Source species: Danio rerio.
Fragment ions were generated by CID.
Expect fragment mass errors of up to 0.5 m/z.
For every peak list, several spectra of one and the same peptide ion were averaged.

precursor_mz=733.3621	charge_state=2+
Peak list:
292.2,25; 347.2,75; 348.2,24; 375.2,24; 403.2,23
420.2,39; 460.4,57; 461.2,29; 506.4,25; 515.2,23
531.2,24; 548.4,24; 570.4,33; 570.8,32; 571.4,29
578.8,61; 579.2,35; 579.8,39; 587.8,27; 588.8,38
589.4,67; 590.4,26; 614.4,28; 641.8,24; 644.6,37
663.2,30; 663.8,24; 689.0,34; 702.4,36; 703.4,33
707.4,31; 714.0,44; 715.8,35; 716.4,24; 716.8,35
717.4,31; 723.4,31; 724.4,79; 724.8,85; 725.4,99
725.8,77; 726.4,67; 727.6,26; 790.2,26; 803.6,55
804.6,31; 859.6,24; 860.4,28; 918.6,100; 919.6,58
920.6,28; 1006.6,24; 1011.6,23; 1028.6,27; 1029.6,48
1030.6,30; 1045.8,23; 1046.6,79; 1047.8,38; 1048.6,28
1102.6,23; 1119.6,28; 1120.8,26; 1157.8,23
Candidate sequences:
#1 YGAQQDTIEIAEK | 99%
PTMs: none | Molecular formula: C63H100N16O24 | Theoretical neutral mass: 1464.7096 Da | Order not shown by the fragments: Y1-A3, A11-K13
Ions assigned:
918.6	y8+
724.8	p-H2O++
1046.6	y9+
347.2	y3+
589.4	y5+
919.6	y8+ isotope
460.4	y4+
803.6	y7+
420.2	b4+
702.4	y6+
804.6	y7+ isotope
663.2	b6+
1119.6	b10+
860.4	b8-NH3+
587.8	y10++
1028.6	y9-H2O+
590.4	y5+ isotope
292.2	b3+
1006.6	b9+
548.4	b5+
859.6	b8-H2O+
531.2	b5-NH3+
1102.6	b10-NH3+
403.2	b4-NH3+